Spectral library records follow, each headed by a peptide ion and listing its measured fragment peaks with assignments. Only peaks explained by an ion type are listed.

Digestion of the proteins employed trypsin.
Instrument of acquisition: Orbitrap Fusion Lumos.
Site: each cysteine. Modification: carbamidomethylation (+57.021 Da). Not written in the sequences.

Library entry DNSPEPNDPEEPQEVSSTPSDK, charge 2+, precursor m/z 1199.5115
101.070 19 Imm-Q
129.102 25 y1-H2O
147.113 61 y1
157.097 31 int(SP-CO)
184.108 27 int(PN-CO)
185.092 80 int(SP)
199.107 111 int(TP)
202.082 26 a2
212.065 26 b2-H2O
212.102 109 int(PN)
226.119 86 int(PQ)
227.103 324 int(PE)
230.076 173 b2
245.114 44 y2-NH3
262.139 100 y2
289.112 47 a3
296.124 63 int(SPE-H2O)
299.099 85 b3-H2O
300.081 45 b3-NH3
300.118 86 int(PSD)
314.134 111 int(SPE)
317.109 96 b3
327.130 707 int(PND)
349.173 83 y3
355.160 124 int(EPQ)
356.145 134 int(PEE)
428.213 88 y4-H2O
446.224 906 y4
454.229 124 int(PQEV)
471.173 55 int(DPEE)
526.175 47 b5-NH3
529.264 32 y5-H2O
541.258 69 int(PQEVS)
543.206 74 b5
547.270 160 y5
553.223 396 int(PEPND)
581.255 58 int(PEEPQ)
634.304 130 y6
640.261 114 b6
682.266 266 int(PNDPEE)
710.301 74 int(PEEPQE)
721.335 519 y7
820.401 202 y8
851.324 36 b8-H2O
949.443 102 y9
1156.541 53 y11-H2O
1174.555 999 y11
1285.576 44 y12-H2O
1303.597 113 y12
1529.696 561 y14
1855.825 226 y17
ID confidence: 0.99